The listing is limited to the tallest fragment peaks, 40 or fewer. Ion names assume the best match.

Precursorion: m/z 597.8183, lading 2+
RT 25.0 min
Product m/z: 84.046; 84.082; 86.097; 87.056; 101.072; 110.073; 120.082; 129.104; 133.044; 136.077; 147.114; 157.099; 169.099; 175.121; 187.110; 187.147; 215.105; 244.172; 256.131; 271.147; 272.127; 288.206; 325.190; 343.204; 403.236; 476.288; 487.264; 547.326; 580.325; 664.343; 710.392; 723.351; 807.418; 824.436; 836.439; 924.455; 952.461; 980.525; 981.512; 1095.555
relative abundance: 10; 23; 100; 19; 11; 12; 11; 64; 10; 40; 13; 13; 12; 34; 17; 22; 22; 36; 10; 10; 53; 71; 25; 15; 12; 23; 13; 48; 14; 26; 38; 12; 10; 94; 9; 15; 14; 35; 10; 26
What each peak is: y1 +R 175.12 | y4 +SIT 476.29 | y5 +A 547.33 | y6 +Y 710.39 | y7 +N 824.44 | y9 +GV 980.53 | y10 +D 1095.56 | b2 +VD 215.11 | b3 +G 272.13 | a2 187.11 | int. GV-CO 129.10 | int. GV 157.10 | L/I immonium 86.10 | N immonium 87.06 | Y immonium 136.08
First choice: VDGVNYASITR (99%)
Mods: none
Calculated monoisotopic mass: 1193.6041 Da
Precursor mass error: +15.1 ppm
Cleavages seen: 8 of 10
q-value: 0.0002
Source protein: Cathepsin Z (CTSZ, Q9UBR2)
Location: 71-81
Species: Homo sapiens
Measured neutral mass: 1193.622 Da
Cleavage: one end was not made by the enzyme
Residues whose order the peaks leave open: S8-T10

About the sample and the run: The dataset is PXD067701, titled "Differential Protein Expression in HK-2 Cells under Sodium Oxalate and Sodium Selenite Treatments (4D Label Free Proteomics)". The biological source of the sample is Homo sapiens. Sample details: strain: HK-2; material: cells. Peptides were produced with trypsin as the protease. Setup: Q Exactive, HCD.